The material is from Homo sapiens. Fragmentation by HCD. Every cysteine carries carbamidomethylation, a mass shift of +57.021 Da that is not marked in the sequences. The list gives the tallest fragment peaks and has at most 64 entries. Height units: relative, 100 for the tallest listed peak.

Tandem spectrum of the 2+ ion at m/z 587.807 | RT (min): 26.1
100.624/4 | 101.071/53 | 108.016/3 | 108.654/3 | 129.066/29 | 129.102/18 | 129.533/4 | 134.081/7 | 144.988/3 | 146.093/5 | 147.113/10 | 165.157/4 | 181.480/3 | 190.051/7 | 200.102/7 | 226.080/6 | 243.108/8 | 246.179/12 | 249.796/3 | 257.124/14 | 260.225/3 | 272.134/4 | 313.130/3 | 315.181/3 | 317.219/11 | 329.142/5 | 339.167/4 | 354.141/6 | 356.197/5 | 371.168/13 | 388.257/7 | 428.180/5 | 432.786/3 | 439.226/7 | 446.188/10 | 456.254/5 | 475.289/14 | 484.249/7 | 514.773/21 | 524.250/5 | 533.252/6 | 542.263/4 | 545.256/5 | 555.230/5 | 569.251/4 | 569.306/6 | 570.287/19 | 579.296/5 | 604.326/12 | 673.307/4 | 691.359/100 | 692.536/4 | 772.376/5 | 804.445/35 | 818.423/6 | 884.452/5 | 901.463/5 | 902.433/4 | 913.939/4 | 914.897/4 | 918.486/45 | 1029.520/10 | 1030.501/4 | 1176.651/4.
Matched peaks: y1+ = 147.113; y2+ = 246.179; y3+ = 317.219; y4+ = 388.257; y5+ = 475.289; y6+ = 604.326; y7+ = 691.359; y8+ = 804.445; y9+ = 918.486; b2+ = 129.066; b3+ = 257.124; b4+ = 371.168; b5+ = 484.249; y1-H2O+ = 129.102; y9-NH3+ = 901.463; y10-NH3+ = 1029.520; y10-H2O++ = 514.773; b4-NH3+ = 354.141; a2+ = 101.071; a5+ = 456.254; p-NH3++ = 579.296; int AQ = 200.102; int QN = 243.108
First choice: GAQNLSESAAVK, 99%
PTMs: none
Calculated mass: 1173.5990 Da
Protein: Parkinson disease protein 7 (PARK7, Q99497)
Species: Homo sapiens
Observed mass: 1173.599 Da
Order not shown by the fragments: G1-A2